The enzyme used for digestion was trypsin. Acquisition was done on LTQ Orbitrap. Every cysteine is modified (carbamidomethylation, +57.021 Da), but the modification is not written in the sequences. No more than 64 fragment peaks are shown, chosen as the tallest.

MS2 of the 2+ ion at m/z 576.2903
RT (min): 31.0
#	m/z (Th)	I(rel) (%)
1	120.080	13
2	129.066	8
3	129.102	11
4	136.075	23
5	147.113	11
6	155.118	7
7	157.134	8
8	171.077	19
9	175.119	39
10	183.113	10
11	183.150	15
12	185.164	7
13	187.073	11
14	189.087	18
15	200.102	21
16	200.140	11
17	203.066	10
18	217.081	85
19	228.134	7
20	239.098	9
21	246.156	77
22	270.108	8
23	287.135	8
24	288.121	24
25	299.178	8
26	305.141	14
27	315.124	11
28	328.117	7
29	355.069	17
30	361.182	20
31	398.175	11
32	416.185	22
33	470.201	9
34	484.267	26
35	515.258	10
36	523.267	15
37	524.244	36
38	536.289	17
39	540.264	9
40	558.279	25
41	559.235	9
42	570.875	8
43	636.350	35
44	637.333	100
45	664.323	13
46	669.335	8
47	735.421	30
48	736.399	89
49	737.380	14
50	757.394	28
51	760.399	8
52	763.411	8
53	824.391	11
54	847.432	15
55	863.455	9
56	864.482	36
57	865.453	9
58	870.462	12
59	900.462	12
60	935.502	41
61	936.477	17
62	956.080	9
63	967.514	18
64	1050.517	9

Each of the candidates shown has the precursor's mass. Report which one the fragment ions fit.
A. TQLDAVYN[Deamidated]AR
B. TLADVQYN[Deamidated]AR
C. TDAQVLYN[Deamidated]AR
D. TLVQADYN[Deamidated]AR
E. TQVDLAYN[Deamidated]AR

C
b and y ion matches: 5 for A, 5 for B, 11 for C, 5 for D and 5 for E.

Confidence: 99%
Matched peaks: {"y1": 175.119, "y2": 246.156, "y3": 361.182, "y4": 524.244, "y5": 637.333, "y6": 736.399, "y8": 935.502, "y9": 1050.517, "b2": 217.081, "b3": 288.121, "b4": 416.185, "y7-NH3": 847.432, "b3-H2O": 270.108, "b4-H2O": 398.175, "a2": 189.087, "int. DA": 187.073, "int. AQ": 200.102, "int. QV-CO": 200.140, "int. QV": 228.134, "immonium Y": 136.075}